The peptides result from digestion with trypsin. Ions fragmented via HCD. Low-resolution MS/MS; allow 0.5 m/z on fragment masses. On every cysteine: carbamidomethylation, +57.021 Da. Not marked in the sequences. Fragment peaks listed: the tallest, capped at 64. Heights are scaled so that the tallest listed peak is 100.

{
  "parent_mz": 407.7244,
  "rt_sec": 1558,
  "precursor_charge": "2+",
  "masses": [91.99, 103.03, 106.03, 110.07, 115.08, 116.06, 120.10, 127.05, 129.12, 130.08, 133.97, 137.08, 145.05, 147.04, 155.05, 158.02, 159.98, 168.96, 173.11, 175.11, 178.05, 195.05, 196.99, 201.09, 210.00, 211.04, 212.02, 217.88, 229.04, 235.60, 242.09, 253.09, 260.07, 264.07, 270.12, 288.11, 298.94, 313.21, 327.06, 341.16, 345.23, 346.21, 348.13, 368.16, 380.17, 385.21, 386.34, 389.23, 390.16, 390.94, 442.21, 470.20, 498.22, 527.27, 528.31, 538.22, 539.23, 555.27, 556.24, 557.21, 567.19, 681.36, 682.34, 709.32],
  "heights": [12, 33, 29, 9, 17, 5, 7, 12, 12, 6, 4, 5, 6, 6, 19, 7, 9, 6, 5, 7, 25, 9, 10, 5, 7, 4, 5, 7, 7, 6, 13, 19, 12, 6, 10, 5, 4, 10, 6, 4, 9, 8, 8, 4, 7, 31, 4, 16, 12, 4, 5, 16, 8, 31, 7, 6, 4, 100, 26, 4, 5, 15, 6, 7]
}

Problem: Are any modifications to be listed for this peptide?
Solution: No modifications to list.

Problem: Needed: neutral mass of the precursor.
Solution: The expression (m/z − 1.00728) × 2 evaluates to 813.434 Da.

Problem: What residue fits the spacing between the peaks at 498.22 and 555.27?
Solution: Here the gap is 57.05, a match for glycine (G) with its residue mass of 57.02.

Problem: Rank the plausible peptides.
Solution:
  LRDLGPGS | 0.99

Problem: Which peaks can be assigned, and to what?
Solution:
ion	m/z
y1	106.03
y3	260.07
b2	270.12
b3	385.21
b4	498.22
b5	555.27
b7	709.32
y2-H2O	145.05
b2-NH3	253.09
b3-NH3	368.16
b5-NH3	538.22
a7	681.36
a2 or y3-H2O	242.09
a5 or y6-H2O	527.27
b3 M+1	386.34
b5 M+1	556.24

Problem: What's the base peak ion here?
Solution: At m/z 555.27 the ion is b5, which denotes the first 5 residues (LRDLG), charge 1+.

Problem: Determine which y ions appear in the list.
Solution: y1 and y3.